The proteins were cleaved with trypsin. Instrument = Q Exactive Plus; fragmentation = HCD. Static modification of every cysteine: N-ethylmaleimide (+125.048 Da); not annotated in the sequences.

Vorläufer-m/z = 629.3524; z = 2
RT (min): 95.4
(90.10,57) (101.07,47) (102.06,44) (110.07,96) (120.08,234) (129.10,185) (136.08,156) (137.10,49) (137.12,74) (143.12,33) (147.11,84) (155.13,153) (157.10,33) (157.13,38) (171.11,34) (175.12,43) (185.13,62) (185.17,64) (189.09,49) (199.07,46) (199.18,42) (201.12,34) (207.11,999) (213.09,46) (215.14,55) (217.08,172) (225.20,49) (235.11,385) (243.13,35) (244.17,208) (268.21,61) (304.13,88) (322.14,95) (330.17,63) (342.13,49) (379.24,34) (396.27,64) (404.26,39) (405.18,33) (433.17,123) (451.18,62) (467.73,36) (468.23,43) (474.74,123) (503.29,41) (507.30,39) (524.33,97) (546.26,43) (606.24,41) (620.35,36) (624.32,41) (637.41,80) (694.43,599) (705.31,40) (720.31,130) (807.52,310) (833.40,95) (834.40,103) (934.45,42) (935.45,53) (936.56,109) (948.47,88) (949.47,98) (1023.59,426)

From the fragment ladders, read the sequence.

The precursor, m/z 629.3524 with charge state 2+, has neutral mass 1256.690 Da.

y series, read from the C-terminus, beginning at water plus a proton (19.018):
y1 155.13: +136.11 = K(+8.01)
y2 268.21: +113.08 = L/I
y3 396.27: +128.06 = Q
y4 524.33: +128.06 = Q
y5 637.41: +113.08 = L/I
y6 694.43: +57.02 = G
y7 807.52: +113.09 = L/I
y8 936.56: +129.04 = E
y9 1023.59: +87.03 = S
Between the last y ion and the whole peptide (MH+): 234.11 = a gap, perhaps A + Y, or F + S, or H + P

Take a proton (1.007) as the start and read the b series from the N-terminus:
b2 235.11: +234.10 = a gap, perhaps A + Y, or F + S, or H + P
b3 322.14: +87.03 = S
b4 451.18: +129.04 = E

Combined: <234.10>SELGLQQLK[Label:13C(6)15N(2)]. These steps give only the mass of each gap. L stands for leucine or isoleucine, which have the same mass.

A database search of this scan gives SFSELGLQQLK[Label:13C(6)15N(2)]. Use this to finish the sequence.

The gap of 234.10 is SF, calculated 234.100.
Whole peptide: calculated 1256.686 Da, measured 1256.690.

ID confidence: 99%
Explained peaks:
207.11 → a2
694.43 → y6
1023.59 → y9
235.11 → b2
807.52 → y7
120.08 → immonium F
217.08 → internal-SE
155.13 → y1
433.17 → b4-H2O
936.56 → y8
524.33 → y4
322.14 → b3
304.13 → b3-H2O
637.41 → y5
137.12 → y1-H2O
396.27 → y3
330.17 → internal-SEL
451.18 → b4
268.21 → y2
215.14 → internal-EL-CO
189.09 → internal-SE-CO
101.07 → immonium Q
199.07 → internal-SE-H2O
102.06 → immonium E
546.26 → b5-H2O
503.29 → y9-H2O++
507.30 → y4-NH3
404.26 → y7++
620.35 → parent-H2O++
243.13 → internal-EL
379.24 → y3-NH3
171.11 → internal-LG
143.12 → internal-LG-CO